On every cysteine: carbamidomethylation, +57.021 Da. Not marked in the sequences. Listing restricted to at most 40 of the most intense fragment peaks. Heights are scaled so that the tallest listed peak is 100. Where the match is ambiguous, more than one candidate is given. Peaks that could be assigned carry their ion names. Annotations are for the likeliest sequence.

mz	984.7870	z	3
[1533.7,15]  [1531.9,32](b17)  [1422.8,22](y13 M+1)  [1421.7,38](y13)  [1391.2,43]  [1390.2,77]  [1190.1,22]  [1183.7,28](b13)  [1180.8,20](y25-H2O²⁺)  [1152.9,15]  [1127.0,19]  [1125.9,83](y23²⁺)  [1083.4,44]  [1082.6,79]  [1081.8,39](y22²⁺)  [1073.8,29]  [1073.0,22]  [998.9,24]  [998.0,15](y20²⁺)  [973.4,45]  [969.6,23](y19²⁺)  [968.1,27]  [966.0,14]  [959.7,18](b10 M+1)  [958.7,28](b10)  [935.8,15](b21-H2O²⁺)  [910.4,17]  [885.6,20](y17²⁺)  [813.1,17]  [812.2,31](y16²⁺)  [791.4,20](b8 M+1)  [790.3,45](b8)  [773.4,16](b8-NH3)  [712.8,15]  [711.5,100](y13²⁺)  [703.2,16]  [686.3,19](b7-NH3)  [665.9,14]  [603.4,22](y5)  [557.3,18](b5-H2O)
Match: NPYSLGASPAGPAFGGSPATSM[Oxidation]EDASEVIR [fairly confident, 90%]
Modifications: oxidation on M22
Molecular formula: C126H194N34O46S
Matched intensity: 54%
Cleavages seen: 8 of 29
Protein match: Kinesin-like protein KIF21B (Kif21b, Q9QXL1)
Residues: 514-543
Organism: Mus musculus
Measured neutral mass: 2951.339 Da

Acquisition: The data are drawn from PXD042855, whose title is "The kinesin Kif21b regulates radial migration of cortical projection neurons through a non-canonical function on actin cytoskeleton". Sample origin: Mus musculus. Enzyme used for proteolysis: trypsin. The measurements used Orbitrap Exploris 480 as the mass spectrometer and CID for fragmentation. Fragment m/z values are accurate only to about 0.5.